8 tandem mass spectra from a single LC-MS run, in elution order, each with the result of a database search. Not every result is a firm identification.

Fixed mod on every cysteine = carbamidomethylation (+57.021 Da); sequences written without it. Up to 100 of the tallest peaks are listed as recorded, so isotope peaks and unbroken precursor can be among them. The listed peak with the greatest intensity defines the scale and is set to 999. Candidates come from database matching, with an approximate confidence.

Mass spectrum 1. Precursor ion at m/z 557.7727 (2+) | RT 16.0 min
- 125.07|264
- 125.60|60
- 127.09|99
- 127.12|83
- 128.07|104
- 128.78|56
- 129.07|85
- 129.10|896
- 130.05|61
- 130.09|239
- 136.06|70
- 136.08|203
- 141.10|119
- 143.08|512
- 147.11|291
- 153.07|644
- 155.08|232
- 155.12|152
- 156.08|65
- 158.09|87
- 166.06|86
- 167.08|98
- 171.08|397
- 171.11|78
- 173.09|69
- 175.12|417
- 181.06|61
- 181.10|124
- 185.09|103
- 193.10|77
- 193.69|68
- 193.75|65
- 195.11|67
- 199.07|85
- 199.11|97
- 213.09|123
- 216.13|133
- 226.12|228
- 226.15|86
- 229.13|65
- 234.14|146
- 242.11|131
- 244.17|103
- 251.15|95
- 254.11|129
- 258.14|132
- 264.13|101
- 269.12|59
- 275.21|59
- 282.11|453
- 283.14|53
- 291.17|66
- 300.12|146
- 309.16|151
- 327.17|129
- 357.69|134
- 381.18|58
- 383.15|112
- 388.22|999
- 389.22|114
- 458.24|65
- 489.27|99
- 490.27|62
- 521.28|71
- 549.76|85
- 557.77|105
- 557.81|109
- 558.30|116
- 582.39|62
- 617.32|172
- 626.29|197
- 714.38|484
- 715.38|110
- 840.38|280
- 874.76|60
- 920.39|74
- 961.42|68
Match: (+26)-GSETPGATPGSK
Est. probability: 90%
Protein match: Splicing factor 3B subunit 1 (SF3B1, O75533); Order taken from the database: G1-S2, G6-A7
Peak labels: y4+ (388.22) | y1-H2O+ (129.10) | b2-H2O+ (153.07) | a2+ (143.08) | y8+ (714.38) | b3-H2O+ (282.11) | b2+ (171.08) | y1+ (147.11) | y1-NH3+ (130.09) | internal-PG (155.08) | internal-PGA (226.12) | y7+ (617.32) | b3+ (300.12) | y2+ (234.14) | y8++ (357.69) | y2-H2O+ (216.13) | internal-PGS (242.11) | internal-TPGA (327.17) | internal-TP-H2O (181.10) | y4+ 13C (389.22) | b4-H2O+ (383.15) | y8+ 13C (715.38) | precursor++ (557.77) | y5+ (489.27) | internal-PG-CO (127.09) | internal-TP (199.11) | internal-GA (129.07) | internal-TP-CO (171.11) | internal-AT (173.09) | y3+ (291.17) | y5+ 13C (490.27)

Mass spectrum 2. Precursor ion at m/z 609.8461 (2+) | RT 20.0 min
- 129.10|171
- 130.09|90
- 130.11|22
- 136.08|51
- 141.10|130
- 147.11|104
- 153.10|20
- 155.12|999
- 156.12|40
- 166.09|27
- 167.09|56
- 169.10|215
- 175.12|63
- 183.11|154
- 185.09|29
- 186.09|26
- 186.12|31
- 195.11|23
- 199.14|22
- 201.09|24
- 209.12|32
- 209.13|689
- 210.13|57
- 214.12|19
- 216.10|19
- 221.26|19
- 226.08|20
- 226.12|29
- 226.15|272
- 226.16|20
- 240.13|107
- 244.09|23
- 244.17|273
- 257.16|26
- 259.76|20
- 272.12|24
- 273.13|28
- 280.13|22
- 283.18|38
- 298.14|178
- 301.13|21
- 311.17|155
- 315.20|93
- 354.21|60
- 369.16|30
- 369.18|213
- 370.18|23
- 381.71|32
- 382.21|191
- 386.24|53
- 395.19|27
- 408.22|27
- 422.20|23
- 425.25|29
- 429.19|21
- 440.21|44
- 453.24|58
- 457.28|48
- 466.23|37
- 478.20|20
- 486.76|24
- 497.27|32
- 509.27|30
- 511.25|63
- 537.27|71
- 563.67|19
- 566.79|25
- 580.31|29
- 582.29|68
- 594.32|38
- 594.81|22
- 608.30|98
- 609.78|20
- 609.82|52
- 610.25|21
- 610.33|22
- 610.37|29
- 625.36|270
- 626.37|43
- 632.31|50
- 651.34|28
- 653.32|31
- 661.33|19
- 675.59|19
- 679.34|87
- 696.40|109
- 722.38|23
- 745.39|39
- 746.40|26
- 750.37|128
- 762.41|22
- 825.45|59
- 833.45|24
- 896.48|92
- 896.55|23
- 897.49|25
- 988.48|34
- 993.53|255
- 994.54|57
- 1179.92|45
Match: (+26)-AKPAEAPAAAAPK
Est. probability: 80%
Peak labels: b2-NH3+ (209.13) | y2+ (244.17) | b2+ (226.15) | y7+ (625.36) | y11+ (993.53) | internal-PAEA (369.18) | internal-PAAAA (382.21) | internal-PAE (298.14) | y1-H2O+ (129.10) | internal-APAA (311.17) | y8+ (696.40) | internal-APA (240.13) | y1+ (147.11) | y3+ (315.20) | y10+ (896.48) | y1-NH3+ (130.09) | internal-PAEAPA (537.27) | y9+ (825.45) | y11+ 13C (994.54) | b2-NH3+ 13C (210.13) | y4+ (386.24) | y5+ (457.28) | y7+ 13C (626.37) | b8-NH3+ (745.39) | b6+ (594.32) | internal-PAEAP (466.23) | y11++ (497.27) | b8++ (381.71) | b9-H2O++ (408.22) | b8-NH3+ 13C (746.40) | y10+ 13C (897.49) | internal-AEA (272.12) | b9+ (833.45) | internal-PAEA 13C (370.18) | internal-PAE-H2O (280.13) | y1-H2O+ 13C (130.11) | b8+ (762.41) | internal-AAA (214.12)

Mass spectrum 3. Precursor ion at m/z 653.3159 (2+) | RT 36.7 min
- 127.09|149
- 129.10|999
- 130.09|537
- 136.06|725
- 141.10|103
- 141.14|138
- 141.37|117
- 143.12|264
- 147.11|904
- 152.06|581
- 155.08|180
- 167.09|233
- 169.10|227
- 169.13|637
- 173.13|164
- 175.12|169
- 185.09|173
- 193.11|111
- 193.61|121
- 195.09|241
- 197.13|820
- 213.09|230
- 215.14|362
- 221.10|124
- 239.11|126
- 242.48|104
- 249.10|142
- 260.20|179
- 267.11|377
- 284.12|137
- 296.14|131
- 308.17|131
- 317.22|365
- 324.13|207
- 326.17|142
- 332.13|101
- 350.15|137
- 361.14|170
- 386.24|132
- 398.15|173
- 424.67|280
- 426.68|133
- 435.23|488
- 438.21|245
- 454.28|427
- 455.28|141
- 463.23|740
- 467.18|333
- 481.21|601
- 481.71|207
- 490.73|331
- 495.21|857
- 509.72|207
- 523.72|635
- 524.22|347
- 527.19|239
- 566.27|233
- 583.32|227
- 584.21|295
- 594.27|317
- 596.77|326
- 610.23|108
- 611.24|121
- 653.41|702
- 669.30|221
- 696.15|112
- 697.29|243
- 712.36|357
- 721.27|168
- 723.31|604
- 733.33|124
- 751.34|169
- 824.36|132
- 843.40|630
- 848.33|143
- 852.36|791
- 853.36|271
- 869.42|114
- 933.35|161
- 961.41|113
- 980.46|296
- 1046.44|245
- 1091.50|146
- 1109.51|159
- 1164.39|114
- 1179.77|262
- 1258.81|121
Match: (+26)-IGEHMEEHGIK
Est. probability: 85%
Protein match: Thioredoxin reductase 1, cytoplasmic (TXNRD1, Q16881); Order taken from the database: I1-G2
Peak labels: y1-H2O+ (129.10) | y1+ (147.11) | b8++ (495.21) | b2+ (197.13) | b7+ (852.36) | b4+ (463.23) | a2+ (169.13) | b9++ (523.72) | y7+ (843.40) | b6+ (723.31) | y1-NH3+ (130.09) | a4+ (435.23) | y4+ (454.28) | internal-EH (267.11) | y3+ (317.22) | y6+ (712.36) | b9++ 13C (524.22) | y8++ (490.73) | b5+ (594.27) | y8+ (980.46) | b7+ 13C (853.36) | b9+ (1046.44) | internal-HG (195.09) | internal-EHME (527.19) | internal-HG-CO (167.09) | y5+ (583.32) | internal-GEH (324.13) | y2+ (260.20) | internal-EHM (398.15) | y9+ (1109.51) | y9-H2O+ (1091.50) | b3+ (326.17) | internal-EH-H2O (249.10) | y4+ 13C (455.28) | b7++ (426.68) | a7+ (824.36) | internal-HGI (308.17) | internal-EH-CO (239.11)

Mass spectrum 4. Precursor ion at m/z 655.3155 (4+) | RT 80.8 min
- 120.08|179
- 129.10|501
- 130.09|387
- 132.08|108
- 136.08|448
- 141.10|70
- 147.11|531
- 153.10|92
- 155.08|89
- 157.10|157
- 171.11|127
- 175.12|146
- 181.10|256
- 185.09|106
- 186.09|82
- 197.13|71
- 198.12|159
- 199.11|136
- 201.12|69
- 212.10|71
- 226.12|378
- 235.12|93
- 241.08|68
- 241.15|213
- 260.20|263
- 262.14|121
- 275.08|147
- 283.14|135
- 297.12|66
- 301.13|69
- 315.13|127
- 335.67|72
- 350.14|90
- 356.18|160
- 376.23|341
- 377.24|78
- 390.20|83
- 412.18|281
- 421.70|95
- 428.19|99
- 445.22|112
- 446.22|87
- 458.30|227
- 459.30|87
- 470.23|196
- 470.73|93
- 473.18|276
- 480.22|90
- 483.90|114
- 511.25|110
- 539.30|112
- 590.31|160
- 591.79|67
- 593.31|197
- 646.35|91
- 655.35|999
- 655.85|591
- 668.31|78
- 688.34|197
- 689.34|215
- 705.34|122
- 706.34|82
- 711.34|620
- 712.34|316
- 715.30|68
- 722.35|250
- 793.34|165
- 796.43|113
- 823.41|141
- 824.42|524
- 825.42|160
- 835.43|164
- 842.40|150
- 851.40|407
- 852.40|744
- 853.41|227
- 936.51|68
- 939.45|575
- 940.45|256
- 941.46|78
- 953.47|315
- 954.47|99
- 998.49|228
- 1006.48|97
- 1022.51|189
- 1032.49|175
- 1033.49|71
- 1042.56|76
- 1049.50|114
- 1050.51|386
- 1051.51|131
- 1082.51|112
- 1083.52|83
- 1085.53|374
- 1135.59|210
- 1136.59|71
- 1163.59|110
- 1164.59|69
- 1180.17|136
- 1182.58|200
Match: (+26)-VLHYGDLEESPQGEVPHDSLQDK
Est. probability: 85%
Protein match: Engulfment and cell motility protein 1 (ELMO1, Q92556); Order taken from the database: V1-H3, G5-D6, L7-E8, P11-V15, S19-L20
Peak labels: b6+ (711.34) | y8+ (939.45) | y1+ (147.11) | y1-H2O+ (129.10) | Imm-Y (136.08) | y1-NH3+ (130.09) | b3+ (376.23) | b6+ 13C (712.34) | b8+ (953.47) | internal-PQGE (412.18) | internal-HYGD (473.18) | y8+ 13C (940.45) | y8++ (470.23) | b6++ (356.18) | y5+ (590.31) | y7+ (842.40) | internal-PQG (283.14) | internal-QGE (315.13) | y6+ (705.34) | y2+ (262.14) | y13+++ (483.90) | b4+ (539.30) | b9+ (1082.51) | y9-NH3++ (511.25) | b8+ 13C (954.47) | y7++ (421.70) | y8++ 13C (470.73) | internal-PHD (350.14) | b9+ 13C (1083.52) | y3+ (390.20) | y6+ 13C (706.34) | y8+ 13C2 (941.46) | y12-NH3++ (668.31) | b3+ 13C (377.24) | internal-QGE-H2O (297.12)

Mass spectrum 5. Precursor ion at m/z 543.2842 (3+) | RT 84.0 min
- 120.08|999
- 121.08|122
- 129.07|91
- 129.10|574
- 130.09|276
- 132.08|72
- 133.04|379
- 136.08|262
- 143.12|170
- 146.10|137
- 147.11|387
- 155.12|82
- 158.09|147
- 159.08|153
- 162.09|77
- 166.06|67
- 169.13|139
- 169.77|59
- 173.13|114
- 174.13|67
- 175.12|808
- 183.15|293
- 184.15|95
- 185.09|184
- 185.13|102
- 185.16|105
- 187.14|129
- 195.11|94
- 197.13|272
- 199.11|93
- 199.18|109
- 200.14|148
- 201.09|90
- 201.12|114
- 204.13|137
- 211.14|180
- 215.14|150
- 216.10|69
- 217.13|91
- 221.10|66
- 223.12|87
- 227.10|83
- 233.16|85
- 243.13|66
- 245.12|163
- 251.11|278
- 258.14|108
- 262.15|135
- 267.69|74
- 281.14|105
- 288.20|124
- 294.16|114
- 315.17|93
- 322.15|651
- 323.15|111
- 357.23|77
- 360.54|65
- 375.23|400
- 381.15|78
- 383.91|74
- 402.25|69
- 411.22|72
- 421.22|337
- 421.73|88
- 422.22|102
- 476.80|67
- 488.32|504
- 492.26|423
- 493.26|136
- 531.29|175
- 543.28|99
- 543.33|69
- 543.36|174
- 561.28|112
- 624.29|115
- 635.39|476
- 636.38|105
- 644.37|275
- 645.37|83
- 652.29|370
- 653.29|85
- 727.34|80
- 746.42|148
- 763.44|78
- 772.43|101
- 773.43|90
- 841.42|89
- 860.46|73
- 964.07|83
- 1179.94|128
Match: (+26)-SHAVACVNQFIISR
Est. probability: 90%
Protein match: Transportin-1 (TNPO1, Q92973); Order taken from the database: S1-H2, V7-N8
Peak labels: Imm-F (120.08) | y1+ (175.12) | b3+ (322.15) | y4+ (488.32) | y5+ (635.39) | b5+ (492.26) | y3+ (375.23) | Imm-C(cam) (133.04) | b6+ (652.29) | b4+ (421.22) | b2+ (251.11) | y2-NH3+ (245.12) | y6-NH3+ (746.42) | y1-NH3+ (158.09) | b5+ 13C (493.26) | y2+ (262.15) | Imm-F 13C (121.08) | a6+ (624.29) | a3+ (294.16) | internal-IS-CO (173.13) | internal-IS (201.12) | b3+ 13C (323.15) | y5+ 13C (636.38) | b4+ 13C (422.22) | a2+ (223.12) | b6+ 13C (653.29) | y6+ (763.44) | y3-H2O+ (357.23) | y7-NH3+ (860.46)

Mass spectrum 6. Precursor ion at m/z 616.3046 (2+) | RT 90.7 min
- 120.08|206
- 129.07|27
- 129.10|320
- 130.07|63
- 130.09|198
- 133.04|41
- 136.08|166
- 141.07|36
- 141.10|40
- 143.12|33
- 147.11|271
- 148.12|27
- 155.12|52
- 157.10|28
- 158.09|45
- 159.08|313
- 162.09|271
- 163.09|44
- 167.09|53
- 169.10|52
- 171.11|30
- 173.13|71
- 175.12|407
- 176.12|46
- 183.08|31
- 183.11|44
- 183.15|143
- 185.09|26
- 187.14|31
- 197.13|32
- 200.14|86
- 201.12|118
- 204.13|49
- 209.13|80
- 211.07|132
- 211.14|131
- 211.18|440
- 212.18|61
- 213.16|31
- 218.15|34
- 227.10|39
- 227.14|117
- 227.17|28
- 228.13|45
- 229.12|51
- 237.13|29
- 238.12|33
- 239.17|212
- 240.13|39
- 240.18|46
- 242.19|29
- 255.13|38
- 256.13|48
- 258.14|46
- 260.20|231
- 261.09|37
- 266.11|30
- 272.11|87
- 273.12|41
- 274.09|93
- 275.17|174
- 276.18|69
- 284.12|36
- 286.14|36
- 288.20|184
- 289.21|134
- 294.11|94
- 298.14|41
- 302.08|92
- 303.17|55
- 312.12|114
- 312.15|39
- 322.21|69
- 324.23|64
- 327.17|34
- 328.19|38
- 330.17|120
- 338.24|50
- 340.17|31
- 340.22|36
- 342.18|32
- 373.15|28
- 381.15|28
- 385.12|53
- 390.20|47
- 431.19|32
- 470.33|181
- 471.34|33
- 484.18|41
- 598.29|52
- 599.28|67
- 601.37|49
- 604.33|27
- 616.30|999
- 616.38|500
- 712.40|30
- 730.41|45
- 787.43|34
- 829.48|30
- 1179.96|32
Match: (+26)-DCTVEMPILK
Est. probability: 90%
Order taken from the database: D1-C2, P7-I8
Peak labels: precursor++ (616.30) | y1-H2O+ (129.10) | y1+ (147.11) | y2+ (260.20) | y1-NH3+ (130.09) | y4+ (470.33) | a2+ (274.09) | b2+ (302.08) | b3-H2O+ (385.12) | y5+ (601.37) | y6+ (730.41) | Imm-C(cam) (133.04) | b4-H2O+ (484.18) | y4+ 13C (471.34) | y6-H2O+ (712.40) | y7+ (829.48) | y2-H2O+ (242.19) | y1+ 13C (148.12)

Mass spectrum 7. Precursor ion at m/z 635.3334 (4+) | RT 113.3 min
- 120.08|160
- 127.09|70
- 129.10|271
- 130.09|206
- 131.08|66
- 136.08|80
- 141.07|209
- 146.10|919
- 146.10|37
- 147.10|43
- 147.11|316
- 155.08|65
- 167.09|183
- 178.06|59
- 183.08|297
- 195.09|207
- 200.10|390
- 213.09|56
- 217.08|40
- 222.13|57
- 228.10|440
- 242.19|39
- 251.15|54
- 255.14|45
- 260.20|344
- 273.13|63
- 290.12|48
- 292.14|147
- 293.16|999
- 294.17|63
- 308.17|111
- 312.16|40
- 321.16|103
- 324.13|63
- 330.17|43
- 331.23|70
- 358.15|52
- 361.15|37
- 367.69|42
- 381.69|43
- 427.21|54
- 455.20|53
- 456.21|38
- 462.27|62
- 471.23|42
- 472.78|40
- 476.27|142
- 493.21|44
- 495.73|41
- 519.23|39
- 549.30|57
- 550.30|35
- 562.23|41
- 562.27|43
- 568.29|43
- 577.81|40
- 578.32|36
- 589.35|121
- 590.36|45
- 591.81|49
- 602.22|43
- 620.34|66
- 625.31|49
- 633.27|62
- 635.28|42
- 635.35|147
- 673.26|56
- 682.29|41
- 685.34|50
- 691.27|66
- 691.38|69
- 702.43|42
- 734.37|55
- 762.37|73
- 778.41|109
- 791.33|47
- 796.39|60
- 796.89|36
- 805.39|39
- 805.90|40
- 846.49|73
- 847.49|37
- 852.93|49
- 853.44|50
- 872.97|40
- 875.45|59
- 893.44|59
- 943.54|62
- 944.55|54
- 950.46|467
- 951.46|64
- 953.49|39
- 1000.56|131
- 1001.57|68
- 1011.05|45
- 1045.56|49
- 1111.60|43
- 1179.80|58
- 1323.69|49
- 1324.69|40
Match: (+26)-SNPGHYLGHLIGHEGPGSLLSELK
Est. probability: 75%
Peak labels: b2+ (228.10) | a2+ (200.10) | y2+ (260.20) | y1+ (147.11) | y1-H2O+ (129.10) | y1-NH3+ (130.09) | internal-PGH (292.14) | y4+ (476.27) | y10+ (1000.56) | y5+ (589.35) | internal-LGH (308.17) | Imm-Y (136.08) | y8+ (846.49) | y10+ 13C (1001.57) | internal-GHE (324.13) | y9+ (943.54) | y9+ 13C (944.55) | internal-PGHY (455.20) | internal-GHY (358.15) | y13+ (1323.69) | internal-PGHYLG (625.31) | y5+ 13C (590.36) | y11-H2O+ (1111.60) | internal-PGHYL (568.29) | internal-LSE (330.17) | internal-GHYL (471.23) | y6+ (702.43) | b6+ (682.29) | y13+ 13C (1324.69) | internal-LSE-H2O (312.16) | y2-H2O+ (242.19) | b5+ (519.23) | y8+ 13C (847.49)

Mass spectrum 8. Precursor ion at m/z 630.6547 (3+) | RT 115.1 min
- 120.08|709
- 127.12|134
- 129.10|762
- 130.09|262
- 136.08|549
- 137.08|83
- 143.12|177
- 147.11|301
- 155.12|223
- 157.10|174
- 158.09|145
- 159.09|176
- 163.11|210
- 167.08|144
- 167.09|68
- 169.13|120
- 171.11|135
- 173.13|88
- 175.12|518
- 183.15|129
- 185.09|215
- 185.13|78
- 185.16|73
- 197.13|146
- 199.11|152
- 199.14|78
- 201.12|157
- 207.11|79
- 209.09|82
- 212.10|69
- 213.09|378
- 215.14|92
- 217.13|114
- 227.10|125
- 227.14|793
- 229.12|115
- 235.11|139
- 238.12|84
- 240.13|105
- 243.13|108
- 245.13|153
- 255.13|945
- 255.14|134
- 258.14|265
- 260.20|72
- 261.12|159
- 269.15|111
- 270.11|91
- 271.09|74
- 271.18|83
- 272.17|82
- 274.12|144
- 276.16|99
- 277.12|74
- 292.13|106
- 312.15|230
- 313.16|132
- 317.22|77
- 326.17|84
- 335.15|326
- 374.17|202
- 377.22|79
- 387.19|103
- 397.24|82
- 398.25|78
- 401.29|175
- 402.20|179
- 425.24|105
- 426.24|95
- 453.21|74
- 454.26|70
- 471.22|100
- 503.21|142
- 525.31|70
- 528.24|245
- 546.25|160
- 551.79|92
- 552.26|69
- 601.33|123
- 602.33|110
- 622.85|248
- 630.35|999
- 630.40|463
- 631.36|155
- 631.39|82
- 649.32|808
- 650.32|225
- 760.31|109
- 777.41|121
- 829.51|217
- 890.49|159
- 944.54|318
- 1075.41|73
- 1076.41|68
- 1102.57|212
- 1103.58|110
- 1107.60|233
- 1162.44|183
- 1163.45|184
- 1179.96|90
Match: (+26)-LDFSGIEPDIKPFEEK
Est. probability: 90%
Protein match: Dedicator of cytokinesis protein 11 (DOCK11, Q5JSL3); Order taken from the database: L1-D2, S4-G5, I6-E7, P8-D9, F13-E14
Peak labels: b2+ (255.13) | y5+ (649.32) | a2+ (227.14) | y1-H2O+ (129.10) | Imm-F (120.08) | y1+ (147.11) | y2-H2O+ (258.14) | y1-NH3+ (130.09) | b5-H2O+ (528.24) | y5+ 13C (650.32) | y9+ (1102.57) | internal-PFE (374.17) | b3+ (402.20) | b5+ (546.25) | y7+ (890.49) | internal-FSG-H2O (274.12) | internal-PFEE (503.21) | y6+ (777.41) | y9+ 13C (1103.58) | internal-FSG (292.13) | y3-H2O+ (387.19) | b4-H2O+ (471.22) | y2+ (276.16) | y9++ (551.79) | internal-PDI (326.17) | internal-PDIK (454.26) | y4+ (552.26)

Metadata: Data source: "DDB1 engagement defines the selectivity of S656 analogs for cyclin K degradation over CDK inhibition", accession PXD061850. The sample is from Homo sapiens. The sample: strain: OCI-AML5; material: cells. Proteolysis: trypsin. Precursors were fragmented using HCD; instrument: Q Exactive HF.